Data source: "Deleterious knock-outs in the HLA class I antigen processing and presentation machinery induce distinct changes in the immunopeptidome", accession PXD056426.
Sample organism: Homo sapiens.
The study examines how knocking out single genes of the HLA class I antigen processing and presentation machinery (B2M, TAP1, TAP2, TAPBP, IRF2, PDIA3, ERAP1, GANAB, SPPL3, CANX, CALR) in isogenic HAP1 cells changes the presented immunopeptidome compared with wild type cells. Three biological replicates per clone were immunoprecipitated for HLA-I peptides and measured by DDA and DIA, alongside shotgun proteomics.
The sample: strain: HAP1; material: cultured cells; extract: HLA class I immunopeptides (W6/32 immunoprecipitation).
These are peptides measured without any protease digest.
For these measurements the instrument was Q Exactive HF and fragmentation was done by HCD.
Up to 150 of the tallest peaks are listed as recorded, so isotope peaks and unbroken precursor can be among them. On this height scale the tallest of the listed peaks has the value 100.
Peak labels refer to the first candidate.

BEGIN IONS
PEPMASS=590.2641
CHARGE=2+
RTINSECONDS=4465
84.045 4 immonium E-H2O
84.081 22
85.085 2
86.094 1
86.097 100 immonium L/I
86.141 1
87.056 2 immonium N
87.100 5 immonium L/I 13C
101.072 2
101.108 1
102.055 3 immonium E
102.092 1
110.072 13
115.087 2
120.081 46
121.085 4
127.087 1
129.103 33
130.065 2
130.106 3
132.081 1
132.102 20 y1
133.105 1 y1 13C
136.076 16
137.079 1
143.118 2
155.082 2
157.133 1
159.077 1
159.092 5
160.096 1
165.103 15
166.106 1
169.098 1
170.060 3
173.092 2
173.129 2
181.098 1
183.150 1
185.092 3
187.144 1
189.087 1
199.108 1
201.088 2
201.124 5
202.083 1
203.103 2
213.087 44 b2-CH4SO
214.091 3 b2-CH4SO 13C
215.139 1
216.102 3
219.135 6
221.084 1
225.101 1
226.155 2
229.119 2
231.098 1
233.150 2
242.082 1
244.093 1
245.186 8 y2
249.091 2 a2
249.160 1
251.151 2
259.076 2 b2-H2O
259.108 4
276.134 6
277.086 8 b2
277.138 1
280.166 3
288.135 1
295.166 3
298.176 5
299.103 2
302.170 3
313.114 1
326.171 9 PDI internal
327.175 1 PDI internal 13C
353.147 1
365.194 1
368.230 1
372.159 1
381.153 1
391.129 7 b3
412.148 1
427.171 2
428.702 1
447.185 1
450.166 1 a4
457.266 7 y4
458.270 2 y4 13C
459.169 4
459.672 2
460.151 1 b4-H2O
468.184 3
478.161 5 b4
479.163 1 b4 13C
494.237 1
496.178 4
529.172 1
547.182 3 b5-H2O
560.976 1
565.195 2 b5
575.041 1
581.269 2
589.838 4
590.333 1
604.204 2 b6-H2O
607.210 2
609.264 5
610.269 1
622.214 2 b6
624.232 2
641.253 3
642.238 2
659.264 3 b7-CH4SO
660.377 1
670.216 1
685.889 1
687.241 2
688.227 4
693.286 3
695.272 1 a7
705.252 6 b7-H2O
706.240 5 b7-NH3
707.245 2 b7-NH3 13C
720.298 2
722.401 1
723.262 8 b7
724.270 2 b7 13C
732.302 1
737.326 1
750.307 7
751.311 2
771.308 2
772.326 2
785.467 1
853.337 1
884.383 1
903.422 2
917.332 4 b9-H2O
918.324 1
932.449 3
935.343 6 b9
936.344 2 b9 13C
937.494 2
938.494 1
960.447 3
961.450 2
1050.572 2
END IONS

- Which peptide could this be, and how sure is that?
  M[+15.9949]ENSSGTPDIL (99%)

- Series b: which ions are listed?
  b2, b3, b4, b5, b6, b7 and b9.

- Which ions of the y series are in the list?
  y1, y2 and y4.